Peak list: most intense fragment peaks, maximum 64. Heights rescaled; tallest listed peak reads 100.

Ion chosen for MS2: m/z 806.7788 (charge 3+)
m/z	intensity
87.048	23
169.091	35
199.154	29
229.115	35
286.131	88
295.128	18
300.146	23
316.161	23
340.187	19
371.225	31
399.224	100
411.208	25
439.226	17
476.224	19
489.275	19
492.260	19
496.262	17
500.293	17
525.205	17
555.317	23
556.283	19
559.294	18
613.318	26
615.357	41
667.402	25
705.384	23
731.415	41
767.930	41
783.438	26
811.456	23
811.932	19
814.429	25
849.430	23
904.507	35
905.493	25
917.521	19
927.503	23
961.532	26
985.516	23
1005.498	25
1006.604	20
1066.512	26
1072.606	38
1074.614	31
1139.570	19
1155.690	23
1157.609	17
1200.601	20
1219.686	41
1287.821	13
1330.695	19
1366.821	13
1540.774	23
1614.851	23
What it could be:
1. VADLVLWSPAFFGVK[+57.0215]PNM[+15.9949]IIK (prob. 40%)
2. other (prob. 60%)
Neutral mass: 2417.315 Da
Interpreted peaks:
| m/z | ion |
|---|---|
| 399.224 | b4 |
| 286.131 | b3 |
| 731.415 | y6 |
| 767.930 | y13^2 |
| 1219.686 | y10 |
| 1072.606 | y9 |
| 904.507 | y15^2 |
| 371.225 | a4 |
| 316.161 | internal-PAF |
| 811.456 | y14^2 |
| 1155.690 | y10-CH4SO |

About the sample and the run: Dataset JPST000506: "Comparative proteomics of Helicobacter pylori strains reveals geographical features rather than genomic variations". Sample conditions: organism: Helicobacter pylori. Digestion protease: trypsin.